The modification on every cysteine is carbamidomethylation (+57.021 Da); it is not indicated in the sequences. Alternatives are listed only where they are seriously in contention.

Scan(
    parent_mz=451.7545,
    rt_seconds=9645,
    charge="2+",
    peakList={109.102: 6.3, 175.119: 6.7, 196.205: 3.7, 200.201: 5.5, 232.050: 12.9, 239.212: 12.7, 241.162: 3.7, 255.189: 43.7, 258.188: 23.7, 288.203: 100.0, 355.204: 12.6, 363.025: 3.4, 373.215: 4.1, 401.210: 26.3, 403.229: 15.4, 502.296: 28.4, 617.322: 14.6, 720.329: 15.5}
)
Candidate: AKSNVDLR (99%)
Molecular formula: C37H67N13O13 | Monoisotopic mass: 901.4981 Da | Intensity explained: 52% | Cleavages seen: 4 of 7 | Residues the ladder does not order: A1-N4
Assigned peaks:
288.203  y2
502.296  y4
401.210  b4
403.229  y3
175.119  y1

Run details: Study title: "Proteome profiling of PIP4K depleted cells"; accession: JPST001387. The sample derives from Homo sapiens. The sample: strain: U2OS; material: cells. Enzymatic digestion was performed using trypsin. MS/MS acquired on Q Exactive.